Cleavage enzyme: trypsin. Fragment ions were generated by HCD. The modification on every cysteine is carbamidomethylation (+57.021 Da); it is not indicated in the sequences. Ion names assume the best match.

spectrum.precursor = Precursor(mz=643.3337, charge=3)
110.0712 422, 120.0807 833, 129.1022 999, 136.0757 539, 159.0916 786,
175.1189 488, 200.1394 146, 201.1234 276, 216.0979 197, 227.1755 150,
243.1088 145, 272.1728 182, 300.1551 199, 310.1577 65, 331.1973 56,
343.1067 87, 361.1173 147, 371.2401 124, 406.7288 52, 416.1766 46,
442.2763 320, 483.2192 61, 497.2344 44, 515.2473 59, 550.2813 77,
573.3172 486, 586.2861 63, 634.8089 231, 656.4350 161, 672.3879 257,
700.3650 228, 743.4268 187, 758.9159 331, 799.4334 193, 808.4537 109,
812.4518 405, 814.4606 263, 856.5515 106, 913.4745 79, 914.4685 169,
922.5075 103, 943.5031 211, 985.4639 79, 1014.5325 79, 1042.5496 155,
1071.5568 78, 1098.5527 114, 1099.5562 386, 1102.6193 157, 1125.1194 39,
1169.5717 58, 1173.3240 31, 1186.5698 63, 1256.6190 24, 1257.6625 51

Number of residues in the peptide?
19 amino acid residues.

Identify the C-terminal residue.
Arginine, R.

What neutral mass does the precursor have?
(m/z − 1.00728) × 3 = 1926.979 Da.

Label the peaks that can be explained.
y1+ = 175.1189, y2+ = 272.1728, y3+ = 371.2401, y4+ = 442.2763, y5+ = 573.3172, y6+ = 672.3879, y7+ = 743.4268, y8+ = 814.4606, y9+ = 943.5031, y12+ = 1257.6625, b13+ = 1256.6190, b5-H2O+ = 483.2192, a2+ = 129.1022, internal-EAV = 300.1551, internal-NTEA = 416.1766

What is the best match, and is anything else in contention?
1. GVNTEAVSQVEAAVMAVPR (0.99)

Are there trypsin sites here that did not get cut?
None were missed.

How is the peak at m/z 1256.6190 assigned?
At m/z 1256.6190 the ion is b13+, which denotes the first 13 residues (GVNTEAVSQVEAA), charge 1+.

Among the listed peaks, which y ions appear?
y1, y2, y3, y4, y5, y6, y7, y8, y9 and y12.

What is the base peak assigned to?
The ion a2+ gives the peak at m/z 129.1022; it corresponds to the first 2 residues (GV), charge 1+, minus CO.